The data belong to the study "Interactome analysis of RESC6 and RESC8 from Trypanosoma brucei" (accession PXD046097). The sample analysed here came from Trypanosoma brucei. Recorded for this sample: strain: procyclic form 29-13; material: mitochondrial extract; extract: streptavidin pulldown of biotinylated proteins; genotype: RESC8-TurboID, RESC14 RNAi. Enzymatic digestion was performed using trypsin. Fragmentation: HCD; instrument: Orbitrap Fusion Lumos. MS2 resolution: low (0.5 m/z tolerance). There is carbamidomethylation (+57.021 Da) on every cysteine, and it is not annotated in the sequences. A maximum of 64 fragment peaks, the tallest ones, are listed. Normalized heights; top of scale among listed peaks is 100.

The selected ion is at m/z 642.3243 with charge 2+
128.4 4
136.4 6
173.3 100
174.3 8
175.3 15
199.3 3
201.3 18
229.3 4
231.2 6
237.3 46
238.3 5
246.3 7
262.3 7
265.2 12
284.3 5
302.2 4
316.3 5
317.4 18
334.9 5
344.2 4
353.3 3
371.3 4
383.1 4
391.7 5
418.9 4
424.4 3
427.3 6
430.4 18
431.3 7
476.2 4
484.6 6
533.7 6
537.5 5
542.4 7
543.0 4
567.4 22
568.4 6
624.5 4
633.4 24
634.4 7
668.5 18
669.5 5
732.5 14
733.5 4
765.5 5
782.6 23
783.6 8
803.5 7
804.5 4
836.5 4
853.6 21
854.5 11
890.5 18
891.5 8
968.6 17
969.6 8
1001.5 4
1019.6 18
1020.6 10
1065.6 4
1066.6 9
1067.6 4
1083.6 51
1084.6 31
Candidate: SIDDANTHLAAR
Chance of being right: 0.99
Close rivals: n/a
Modified residues: none
Theoretical neutral mass: 1282.6266 Da
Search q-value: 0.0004
Order not fixed by the main ion series: S1-I2
Marked peaks:
173.3  a2
1083.6  y10
1084.6  y10 iso1
633.4  precursor-H2O++
782.6  y7
567.4  y5
853.6  y8
430.4  y4
317.4  y3
668.5  y6
201.3  b2
968.6  y9
175.3  y1
1066.6  y10-NH3
783.6  y7 iso1
969.6  y9 iso1
431.3  b4
542.4  y10++
246.3  y2
568.4  y5 iso1
427.3  y8++
316.3  b3
669.5  y6 iso1
765.5  y7-NH3
334.9  y6++
1065.6  y10-H2O
1067.6  y10-NH3 iso1
229.3  y2-NH3